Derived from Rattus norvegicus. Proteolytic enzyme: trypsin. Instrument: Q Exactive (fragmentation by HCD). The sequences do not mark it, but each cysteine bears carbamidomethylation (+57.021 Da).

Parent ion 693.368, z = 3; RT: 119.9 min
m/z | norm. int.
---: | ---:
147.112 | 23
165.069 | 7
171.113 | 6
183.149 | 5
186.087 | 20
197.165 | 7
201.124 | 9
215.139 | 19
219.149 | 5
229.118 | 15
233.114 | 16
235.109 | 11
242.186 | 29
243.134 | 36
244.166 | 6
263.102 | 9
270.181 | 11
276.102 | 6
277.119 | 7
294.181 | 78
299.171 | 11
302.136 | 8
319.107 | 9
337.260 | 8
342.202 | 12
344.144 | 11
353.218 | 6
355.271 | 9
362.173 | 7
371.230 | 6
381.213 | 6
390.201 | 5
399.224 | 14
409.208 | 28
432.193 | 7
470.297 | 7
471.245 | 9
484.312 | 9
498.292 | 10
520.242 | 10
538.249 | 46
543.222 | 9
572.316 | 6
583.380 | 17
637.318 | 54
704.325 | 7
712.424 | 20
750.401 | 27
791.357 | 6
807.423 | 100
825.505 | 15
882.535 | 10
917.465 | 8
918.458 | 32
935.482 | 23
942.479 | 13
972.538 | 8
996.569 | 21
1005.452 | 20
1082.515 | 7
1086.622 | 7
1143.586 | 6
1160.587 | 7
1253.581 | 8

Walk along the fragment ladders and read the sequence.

With a charge of 3+, the precursor at m/z 693.368 amounts to 2077.082 Da as a neutral molecule.

Take water plus a proton (19.018) as the start and read the y series from the C-terminus:
y1 147.112: +128.094 = K
y2 294.181: +147.069 = F
y3 409.208: +115.027 = D
y4 538.249: +129.041 = E
y5 637.318: +99.069 = V
y6 750.401: +113.083 = L/I
y7 807.423: +57.022 = G
y8 935.482: +128.059 = Q
y9 1082.515: +147.033 = M(+15.99)
y11 1253.581: +171.066 = a gap that could be G + N
Gap between the last y ion and the whole peptide (MH+): 824.51 = an unread stretch

b series (read from the N-terminus; start 1.007, a proton):
b2 242.186: +241.179 = a gap that could be K + L/I
b3 355.271: +113.085 = L/I
b4 484.312: +129.041 = E
b5 583.380: +99.068 = V
b6 712.424: +129.044 = E
b7 825.505: +113.081 = L/I
b8 882.535: +57.030 = G
b9 996.569: +114.034 = N

What the steps support is (241.179 Da)LEVELGNM[Oxidation]QGLVEDFK; they leave the rest open. I and L are not distinguished.

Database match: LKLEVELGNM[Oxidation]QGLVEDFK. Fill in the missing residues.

Gap 241.179 -> LK (241.179)
The whole peptide comes to 2077.077 Da, against 2077.082 measured.

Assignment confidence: almost certain
Explained peaks: 147.112 = y1, 171.113 = int. LG, 186.087 = int. QG, 201.124 = int. EV-CO, 215.139 = int. LE-CO, 229.118 = int. EV, 235.109 = int. DF-CO, 242.186 = b2, 243.134 = int. LE, 263.102 = int. DF, 270.181 = int. GLV, 276.102 = int. M[Oxidation]Q, 294.181 = y2, 299.171 = int. QGL, 319.107 = int. GNM[Oxidation], 337.260 = b3-H2O, 342.202 = int. LEV, 344.144 = int. VED, 353.218 = int. KLE-H2O, 355.271 = b3, 371.230 = int. KLE, 399.224 = int. VELG, 409.208 = y3, 432.193 = int. LGNM[Oxidation], 470.297 = int. KLEV, 471.245 = int. LEVE, 484.312 = b4, 520.242 = y4-H2O, 538.249 = y4, 583.380 = b5, 637.318 = y5, 712.424 = b6, 750.401 = y6, 807.423 = y7, 825.505 = b7, 882.535 = b8, 917.465 = y8-H2O, 918.458 = y8-NH3, 935.482 = y8, 996.569 = b9, 1082.515 = y9, 1253.581 = y11